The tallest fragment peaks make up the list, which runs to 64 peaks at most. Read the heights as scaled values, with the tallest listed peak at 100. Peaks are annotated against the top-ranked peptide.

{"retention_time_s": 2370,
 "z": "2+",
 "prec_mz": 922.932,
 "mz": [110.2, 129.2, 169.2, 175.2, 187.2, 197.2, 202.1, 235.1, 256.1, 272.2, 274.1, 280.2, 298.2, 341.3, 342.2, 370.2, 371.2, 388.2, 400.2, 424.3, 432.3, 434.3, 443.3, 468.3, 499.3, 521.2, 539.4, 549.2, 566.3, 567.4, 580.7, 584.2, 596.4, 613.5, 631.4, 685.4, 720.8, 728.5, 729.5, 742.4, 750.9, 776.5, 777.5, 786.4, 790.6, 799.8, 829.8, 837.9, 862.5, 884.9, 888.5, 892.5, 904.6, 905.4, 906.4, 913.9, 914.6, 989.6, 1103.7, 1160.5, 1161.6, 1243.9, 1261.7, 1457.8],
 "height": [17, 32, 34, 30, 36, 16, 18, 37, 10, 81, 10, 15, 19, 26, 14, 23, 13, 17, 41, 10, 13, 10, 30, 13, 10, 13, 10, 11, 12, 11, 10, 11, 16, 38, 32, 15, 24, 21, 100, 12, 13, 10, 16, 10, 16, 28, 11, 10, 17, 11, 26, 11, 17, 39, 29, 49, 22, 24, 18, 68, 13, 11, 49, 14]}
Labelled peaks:
y13 2+: 729.5
y2: 272.2
y10: 1160.5
y11: 1261.7
p-H2O 2+: 913.9
y3: 400.2
y5: 613.5
b2: 187.2
b2-H2O: 169.2
y11 2+: 631.4
y1: 175.2
y7: 888.5
y8: 989.6
b4-H2O: 370.2
y6: 728.5
y9: 1103.7
b4: 388.2
y5-NH3: 596.4
b7: 685.4
y13: 1457.8
b5-NH3: 468.3
y10 isotope: 1161.6
b6-H2O: 566.3
b8: 742.4
b6: 584.2
b3: 274.1
y4: 499.3
b3-H2O: 256.1
y14 2+: 786.4
Leading candidate: GESNPVTGNTC[Carbamidomethyl]DNVKPR [confident]
Modifications: carbamidomethylation on C11 | Bond coverage: 14 of 16 | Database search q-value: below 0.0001 | Stretches of unproven order: G1-E2, P5-V6

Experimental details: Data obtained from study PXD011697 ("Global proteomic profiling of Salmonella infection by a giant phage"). Sample conditions: organism: Salmonella enterica serovar Typhimurium; material: cells; medium: M9CA medium with glucose. Proteins were digested with trypsin. MS used: Orbitrap Fusion Lumos. Fragment tolerance: 0.5 m/z.